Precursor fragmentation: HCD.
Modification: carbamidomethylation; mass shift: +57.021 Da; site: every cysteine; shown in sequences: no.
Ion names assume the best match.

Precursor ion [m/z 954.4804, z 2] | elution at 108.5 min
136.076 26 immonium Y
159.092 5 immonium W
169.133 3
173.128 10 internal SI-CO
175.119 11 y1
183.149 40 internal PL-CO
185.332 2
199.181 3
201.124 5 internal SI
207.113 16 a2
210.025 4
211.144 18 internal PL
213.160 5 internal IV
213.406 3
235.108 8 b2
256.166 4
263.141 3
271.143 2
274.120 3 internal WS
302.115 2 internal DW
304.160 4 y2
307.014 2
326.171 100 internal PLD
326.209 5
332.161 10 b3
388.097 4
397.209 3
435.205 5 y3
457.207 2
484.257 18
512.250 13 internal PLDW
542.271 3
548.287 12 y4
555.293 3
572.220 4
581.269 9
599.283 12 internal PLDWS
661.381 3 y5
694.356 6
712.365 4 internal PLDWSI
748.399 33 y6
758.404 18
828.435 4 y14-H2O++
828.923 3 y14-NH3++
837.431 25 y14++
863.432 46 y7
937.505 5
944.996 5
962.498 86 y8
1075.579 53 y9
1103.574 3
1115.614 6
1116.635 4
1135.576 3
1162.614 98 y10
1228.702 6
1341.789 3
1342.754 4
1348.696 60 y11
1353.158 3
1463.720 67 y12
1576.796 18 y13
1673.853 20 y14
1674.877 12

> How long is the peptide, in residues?
It has 16 residues.

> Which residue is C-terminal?
It is arginine (R).

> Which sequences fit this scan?
AYPLDWSIVDSILMER
How sure: high
Other candidates: nothing close

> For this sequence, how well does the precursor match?
The m/z calculates to 954.4822, so the error is -1.9 ppm.

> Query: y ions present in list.
y1, y2, y3, y4, y5, y6, y7, y8, y9, y10, y11, y12, y13 and y14.

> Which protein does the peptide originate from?
RNA-binding protein 25 (RBM25, P49756), residues 754 to 769.

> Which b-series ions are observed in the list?
b2 and b3.